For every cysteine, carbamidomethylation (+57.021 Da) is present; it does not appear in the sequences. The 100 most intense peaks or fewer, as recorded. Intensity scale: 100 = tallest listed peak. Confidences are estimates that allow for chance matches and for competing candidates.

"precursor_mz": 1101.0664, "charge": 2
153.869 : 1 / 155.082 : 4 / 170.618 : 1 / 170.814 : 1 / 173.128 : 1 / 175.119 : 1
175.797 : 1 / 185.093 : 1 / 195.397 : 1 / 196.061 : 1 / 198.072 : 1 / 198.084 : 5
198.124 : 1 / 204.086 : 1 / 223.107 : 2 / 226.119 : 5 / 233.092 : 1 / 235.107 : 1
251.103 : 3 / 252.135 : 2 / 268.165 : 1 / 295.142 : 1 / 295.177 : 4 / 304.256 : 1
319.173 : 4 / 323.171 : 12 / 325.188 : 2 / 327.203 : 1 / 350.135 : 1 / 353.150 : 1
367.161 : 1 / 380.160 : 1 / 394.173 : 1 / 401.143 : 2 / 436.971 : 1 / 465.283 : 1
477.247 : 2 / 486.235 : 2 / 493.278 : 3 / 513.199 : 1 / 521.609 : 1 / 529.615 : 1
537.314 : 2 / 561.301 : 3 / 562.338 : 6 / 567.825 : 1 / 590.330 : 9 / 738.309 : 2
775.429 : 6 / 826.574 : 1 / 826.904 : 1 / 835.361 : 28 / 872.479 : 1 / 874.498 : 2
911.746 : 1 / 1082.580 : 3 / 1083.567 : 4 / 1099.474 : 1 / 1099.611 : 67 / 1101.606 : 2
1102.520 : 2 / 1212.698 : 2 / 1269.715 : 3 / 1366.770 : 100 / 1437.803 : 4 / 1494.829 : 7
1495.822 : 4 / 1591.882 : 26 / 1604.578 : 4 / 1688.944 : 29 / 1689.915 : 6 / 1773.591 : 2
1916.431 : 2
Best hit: YSFDPPGAPGIPQVTILESGR (prob. 99%)
Molecular formula: C100H153N25O31 | Theoretical neutral mass: 2200.1164 Da | Explained intensity: 65% | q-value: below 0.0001 | Protein match: Titin (A0A5K4F423) | Residues: 1107-1127 | Measured neutral mass: 2200.118 Da
Assigned peaks: 175.119 y1, 319.173 y3, 561.301 y5, 775.429 y7, 874.498 y8, 1212.698 y11, 1269.715 y12, 1366.770 y13, 1437.803 y14, 1494.829 y15, 1591.882 y16, 1688.944 y17, 251.103 b2, 513.199 b4, 835.361 b8, 1082.580 y10-NH3, 233.092 b2-H2O, 380.160 b3-H2O, 223.107 a2, 155.082 int(PG), 198.124 int(PQ-CO), 226.119 int(PQ), 235.107 int(SF), 252.135 int(PPG), 268.165 int(PGI), 323.171 int(PPGA), 325.188 int(PQV), 350.135 int(SFD), 367.161 int(DPPG), 477.247 int(PPGAPG), 493.278 int(PGIPQ), 1495.822 y15 iso1

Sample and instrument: Source species: Schistosoma mansoni. Experimental condition: material: esophageal fragment; time: adult, 45 days after mouse infection. The proteins were cleaved with trypsin.